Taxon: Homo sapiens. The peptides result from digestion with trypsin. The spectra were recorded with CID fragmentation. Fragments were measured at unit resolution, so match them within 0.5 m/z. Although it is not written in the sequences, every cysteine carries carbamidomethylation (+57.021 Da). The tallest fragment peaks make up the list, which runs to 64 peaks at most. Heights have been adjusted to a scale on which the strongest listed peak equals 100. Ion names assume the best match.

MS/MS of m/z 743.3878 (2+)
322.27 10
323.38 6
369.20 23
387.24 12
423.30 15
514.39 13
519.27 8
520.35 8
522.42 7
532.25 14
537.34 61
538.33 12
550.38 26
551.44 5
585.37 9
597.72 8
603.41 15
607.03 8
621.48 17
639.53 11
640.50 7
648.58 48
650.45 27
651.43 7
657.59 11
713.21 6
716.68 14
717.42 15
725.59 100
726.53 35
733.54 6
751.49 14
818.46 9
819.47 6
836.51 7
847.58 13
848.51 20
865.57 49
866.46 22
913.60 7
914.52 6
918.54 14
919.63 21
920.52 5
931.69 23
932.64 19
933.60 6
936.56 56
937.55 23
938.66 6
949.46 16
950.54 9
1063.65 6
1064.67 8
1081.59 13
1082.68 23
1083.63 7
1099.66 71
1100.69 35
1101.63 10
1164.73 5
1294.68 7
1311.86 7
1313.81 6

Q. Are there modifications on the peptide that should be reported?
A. No, there is none to report.

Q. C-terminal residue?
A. R, arginine.

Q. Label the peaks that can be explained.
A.
| m/z | ion |
|---|---|
| 322.27 | y2 +FR |
| 423.30 | y3 +T |
| 537.34 | y4 +N |
| 650.45 | y5 +I |
| 751.49 | y6 +T |
| 865.57 | y7 +N |
| 936.56 | y8 +A |
| 1099.66 | y9 +Y |
| 607.03 | y10²⁺ +I |
| 1313.81 | y11 +T |
| 657.59 | y11²⁺ |
| 387.24 | b4 |
| 550.38 | b5 +Y |
| 621.48 | b6 +A |
| 836.51 | b8 +NT |
| 949.46 | b9 +I |
| 1063.65 | b10 +N |
| 1164.73 | b11 +T |
| 1311.86 | b12 +F |
| 519.27 | y4-H2O |
| 733.54 | y6-H2O |
| 847.58 | y7-H2O |
| 848.51 | y7-NH3 |
| 918.54 | y8-H2O |
| 919.63 | y8-NH3 |
| 1081.59 | y9-H2O |
| 1082.68 | y9-NH3 |
| 648.58 | y11-H2O²⁺ |
| 369.20 | b4-H2O |
| 603.41 | b6-H2O |
| 717.42 | b7-H2O |
| 818.46 | b8-H2O |
| 1294.68 | b12-NH3 |
| 522.42 | a5 |
| 538.33 | y4 M+1 |
| 551.44 | b5 M+1 |
| 651.43 | y5 M+1 |
| 866.46 | y7 M+1 |
| 920.52 | y8-NH3 M+1 |
| 937.55 | y8 M+1 |
| 950.54 | b9 M+1 |
| 1083.63 | y9-NH3 M+1 |
| 1100.69 | y9 M+1 |

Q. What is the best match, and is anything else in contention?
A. ATTIYANTINTFR [99%]

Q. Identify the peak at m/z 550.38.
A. It is b5 at m/z 550.38: the first 5 residues (ATTIY), charge 1+.

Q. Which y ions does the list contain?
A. y2, y3, y4, y5, y6, y7, y8, y9, y10 and y11.